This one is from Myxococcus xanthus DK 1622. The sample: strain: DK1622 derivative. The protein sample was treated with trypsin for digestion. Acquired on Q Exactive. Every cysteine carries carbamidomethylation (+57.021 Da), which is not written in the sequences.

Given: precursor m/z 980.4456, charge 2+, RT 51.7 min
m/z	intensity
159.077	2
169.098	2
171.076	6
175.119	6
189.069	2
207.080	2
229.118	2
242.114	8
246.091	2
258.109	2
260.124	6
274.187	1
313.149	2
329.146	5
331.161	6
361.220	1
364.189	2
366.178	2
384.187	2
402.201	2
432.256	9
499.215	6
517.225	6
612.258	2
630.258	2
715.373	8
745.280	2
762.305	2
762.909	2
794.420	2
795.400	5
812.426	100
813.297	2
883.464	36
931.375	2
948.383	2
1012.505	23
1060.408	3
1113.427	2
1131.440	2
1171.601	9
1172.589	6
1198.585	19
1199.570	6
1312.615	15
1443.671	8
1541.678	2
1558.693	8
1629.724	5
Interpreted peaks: 175.119: y1 | 274.187: y2 | 361.220: y3 | 432.256: y4 | 715.373: y7 | 812.426: y8 | 883.464: y9 | 1012.505: y10 | 1198.585: y11 | 1443.671: y13 | 1558.693: y14 | 1629.724: y15 | 260.124: b3 | 331.161: b4 | 402.201: b5 | 517.225: b6 | 762.305: b8 | 948.383: b9 | 794.420: y8-H2O | 795.400: y8-NH3 | 1541.678: y14-NH3 | 171.076: b2-H2O | 242.114: b3-H2O | 313.149: b4-H2O | 384.187: b5-H2O | 499.215: b6-H2O | 630.258: b7-H2O | 745.280: b8-NH3 | 1060.408: b10-NH3 | 1131.440: b11-NH3 | 159.077: internal-SA | 169.098: internal-AP | 246.091: internal-MN | 258.109: internal-AAD | 329.146: internal-AAAD
Top hit: TSAAADMNWEAPPGEASVR 99%
Chemical formula: C82H126N24O30S | Mass error: -1.3 ppm | Protein's organism: Myxococcus xanthus | Measured neutral mass: 1958.877 Da